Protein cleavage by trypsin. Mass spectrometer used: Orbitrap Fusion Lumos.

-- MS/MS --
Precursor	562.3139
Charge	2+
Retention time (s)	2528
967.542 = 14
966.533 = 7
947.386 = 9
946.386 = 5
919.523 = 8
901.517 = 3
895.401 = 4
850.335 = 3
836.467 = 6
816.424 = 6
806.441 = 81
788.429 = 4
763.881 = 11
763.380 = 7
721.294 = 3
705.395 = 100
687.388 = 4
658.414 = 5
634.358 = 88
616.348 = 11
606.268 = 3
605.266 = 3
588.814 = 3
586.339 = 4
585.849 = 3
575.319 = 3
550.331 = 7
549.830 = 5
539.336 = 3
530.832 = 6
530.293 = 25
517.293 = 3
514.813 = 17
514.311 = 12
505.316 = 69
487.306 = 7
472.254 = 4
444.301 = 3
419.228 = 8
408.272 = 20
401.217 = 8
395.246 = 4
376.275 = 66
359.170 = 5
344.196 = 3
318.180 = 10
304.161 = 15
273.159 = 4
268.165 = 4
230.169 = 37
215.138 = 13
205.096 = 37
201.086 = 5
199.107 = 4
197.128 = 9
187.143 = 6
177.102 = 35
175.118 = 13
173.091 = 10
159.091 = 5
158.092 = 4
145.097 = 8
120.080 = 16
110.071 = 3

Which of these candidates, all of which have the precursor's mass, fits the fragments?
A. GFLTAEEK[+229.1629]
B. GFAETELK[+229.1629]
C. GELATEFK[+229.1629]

Answer: A
Tally of matched b and y ions: 9 for A, 3 for B and 1 for C.

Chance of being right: 0.99
Matched peaks: 120.08 = imm F, 145.10 = int TA-CO, 173.09 = int TA, 177.10 = a2, 187.14 = int LT-CO, 197.13 = int LT-H2O, 201.09 = int AE, 205.10 = b2, 215.14 = int LT, 230.17 = whole tag, 318.18 = b3, 344.20 = y4-H2O++, 376.28 = y1, 401.22 = b4-H2O, 419.23 = b4, 472.25 = b5-H2O, 487.31 = y2-H2O, 505.32 = y2, 616.35 = y3-H2O, 634.36 = y3, 687.39 = y4-H2O, 705.40 = y4, 788.43 = y5-H2O, 806.44 = y5, 901.52 = y6-H2O, 919.52 = y6